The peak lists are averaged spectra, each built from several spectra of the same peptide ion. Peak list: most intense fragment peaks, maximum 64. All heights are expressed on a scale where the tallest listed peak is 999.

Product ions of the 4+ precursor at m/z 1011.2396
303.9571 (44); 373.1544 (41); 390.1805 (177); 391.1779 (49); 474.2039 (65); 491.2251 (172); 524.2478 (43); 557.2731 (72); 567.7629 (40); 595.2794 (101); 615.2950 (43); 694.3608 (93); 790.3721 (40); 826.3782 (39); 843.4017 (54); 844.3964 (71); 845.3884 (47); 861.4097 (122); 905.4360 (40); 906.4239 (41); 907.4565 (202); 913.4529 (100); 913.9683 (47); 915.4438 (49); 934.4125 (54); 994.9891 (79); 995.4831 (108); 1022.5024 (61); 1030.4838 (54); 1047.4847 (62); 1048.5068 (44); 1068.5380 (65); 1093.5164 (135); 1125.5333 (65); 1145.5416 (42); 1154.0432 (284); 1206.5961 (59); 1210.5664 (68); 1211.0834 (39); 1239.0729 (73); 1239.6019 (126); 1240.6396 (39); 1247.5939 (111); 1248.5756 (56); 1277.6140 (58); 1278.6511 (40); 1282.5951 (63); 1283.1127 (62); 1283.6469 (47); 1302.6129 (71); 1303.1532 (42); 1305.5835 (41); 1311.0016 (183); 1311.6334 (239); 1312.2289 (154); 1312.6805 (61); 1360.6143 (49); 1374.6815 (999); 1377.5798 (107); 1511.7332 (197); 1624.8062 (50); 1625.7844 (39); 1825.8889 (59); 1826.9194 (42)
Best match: NQFTPTTAWSTSVGSGIGNFYSNLHPALADNVVYAADR
Confidence: firm
Modified residues: none
Elemental formula: C180H265N49O58
Calculated monoisotopic mass: 4040.9293 Da
Species: Escherichia coli
Order not fixed by the main ion series: N1-F3, P5-T7, S10-S12, V13-G14, S22-N23, N31-V32, Y34-R38
Peak identities:
373.1544  b3-NH3
390.1805  b3
391.1779  b3 iso1
474.2039  b4-NH3
491.2251  b4
557.2731  internal PTTAW
595.2794  y5
694.3608  y6
790.3721  b7
826.3782  y23 3+
843.4017  b8-H2O
844.3964  b8-NH3
845.3884  b8-NH3 iso1
861.4097  b8
907.4565  y8
913.4529  y17 2+
913.9683  y17 2+ iso1
994.9891  y18 2+
995.4831  y18 2+ iso1
1022.5024  y9
1030.4838  b9-NH3
1047.4847  b9
1068.5380  y19 2+
1093.5164  y10
1125.5333  y20 2+
1145.5416  y21-NH3 2+
1154.0432  y21 2+
1206.5961  y11
1210.5664  y22 2+
1211.0834  y22 2+ iso1
1239.0729  y23 2+
1277.6140  y12
1282.5951  y24 2+
1283.1127  y24 2+ iso1
1302.6129  y25-NH3 2+
1305.5835  b12-NH3
1360.6143  y26 2+
1374.6815  y13
1511.7332  y14
1624.8062  y15
1625.7844  y15 iso1
1825.8889  y17
1826.9194  y35 2+

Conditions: Organism: Escherichia coli. MS/MS fragmentation: HCD.